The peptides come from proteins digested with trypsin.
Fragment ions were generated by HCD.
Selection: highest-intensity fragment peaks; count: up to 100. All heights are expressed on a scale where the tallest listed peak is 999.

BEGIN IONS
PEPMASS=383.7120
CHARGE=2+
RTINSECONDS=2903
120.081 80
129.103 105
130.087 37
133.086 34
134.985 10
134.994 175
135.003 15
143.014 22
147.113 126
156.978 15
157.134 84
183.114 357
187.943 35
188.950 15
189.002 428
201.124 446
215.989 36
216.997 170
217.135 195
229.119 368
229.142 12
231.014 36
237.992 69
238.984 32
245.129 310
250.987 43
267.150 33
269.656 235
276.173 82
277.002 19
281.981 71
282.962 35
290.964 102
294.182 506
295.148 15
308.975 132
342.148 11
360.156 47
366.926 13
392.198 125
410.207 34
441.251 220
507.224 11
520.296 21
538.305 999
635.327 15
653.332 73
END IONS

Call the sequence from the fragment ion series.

Given a precursor m/z of 383.7120 and a charge of 2+, the neutral mass equals 765.409 Da.

The y ions, taken from the C-terminus, build up from water plus a proton (19.018):
y1 147.113: +128.095 = K
y2 294.182: +147.069 = F
y3 441.251: +147.069 = F
y4 538.305: +97.054 = P
y5 653.332: +115.027 = D
MH+ exceeds the last y ion by 113.08, corresponding to L/I

Calculated mass 765.406 Da; matched peptide LDPFFK. The ladders do not distinguish L from I.

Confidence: 0.99
Fragment matches: imm. F (120.081); y(1)-H2O (129.103); y(1)-NH3 (130.087); y(1) (147.113); a(2) (201.124); PF-CO internal (217.135); b(2) (229.119); PF internal (245.129); y(4)^2 (269.656); y(2)-H2O (276.173); y(2) (294.182); DPF internal (360.156); PFF internal (392.198); y(3) (441.251); DPFF internal (507.224); y(4)-H2O (520.296); y(4) (538.305); y(5)-H2O (635.327); y(5) (653.332)